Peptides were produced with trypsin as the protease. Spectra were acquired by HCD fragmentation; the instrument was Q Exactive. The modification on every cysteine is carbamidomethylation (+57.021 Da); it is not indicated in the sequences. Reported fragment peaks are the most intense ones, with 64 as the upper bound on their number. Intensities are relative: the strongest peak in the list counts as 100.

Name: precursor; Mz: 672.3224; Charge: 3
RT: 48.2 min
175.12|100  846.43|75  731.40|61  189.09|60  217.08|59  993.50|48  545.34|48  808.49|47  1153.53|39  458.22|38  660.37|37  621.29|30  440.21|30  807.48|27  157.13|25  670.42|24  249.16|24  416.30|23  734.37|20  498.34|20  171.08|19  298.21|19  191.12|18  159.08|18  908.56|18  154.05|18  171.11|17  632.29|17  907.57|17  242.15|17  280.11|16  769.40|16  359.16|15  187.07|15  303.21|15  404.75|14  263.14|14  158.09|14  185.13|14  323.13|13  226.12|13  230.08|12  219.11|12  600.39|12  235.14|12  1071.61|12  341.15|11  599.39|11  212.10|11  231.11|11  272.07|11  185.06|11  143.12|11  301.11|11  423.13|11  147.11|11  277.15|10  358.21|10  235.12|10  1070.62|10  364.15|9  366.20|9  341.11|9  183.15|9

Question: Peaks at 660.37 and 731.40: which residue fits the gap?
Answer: Gap: 71.03 | Match: alanine (A) | Residue mass: 71.04

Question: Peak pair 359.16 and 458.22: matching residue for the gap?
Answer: The gap equals 99.06 and corresponds to valine (V), which has a residue mass of 99.07.

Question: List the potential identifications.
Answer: DDKVYLQCFDADELKR
P(correct): 99%
Also possible: none

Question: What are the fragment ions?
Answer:
175.12 → y1
846.43 → y7
731.40 → y6
993.50 → y8
545.34 → y4
1153.53 → y9
458.22 → b4
660.37 → y5
621.29 → b5
440.21 → b4-H2O
249.16 → int(YL-CO)
416.30 → y3
734.37 → b6
171.08 → b3-H2O(2+)
159.08 → int(DA-CO)
632.29 → y10-H2O(2+)
242.15 → int(LQ)
359.16 → b3
187.07 → int(DA)
303.21 → y2
263.14 → int(VY)
158.09 → y1-NH3
235.14 → int(VY-CO)
341.15 → b3-H2O
423.13 → int(CFD)
277.15 → int(YL)
366.20 → y6(2+)

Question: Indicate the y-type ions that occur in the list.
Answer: y1, y2, y3, y4, y5, y6, y7, y8 and y9.

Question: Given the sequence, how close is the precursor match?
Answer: Calculated m/z: 672.3228; error: -0.6 ppm.

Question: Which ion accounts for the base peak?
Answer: The ion at m/z 175.12 is y1, corresponding to the last residue (R), charge 1+.

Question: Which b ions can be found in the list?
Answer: b3, b4, b5 and b6.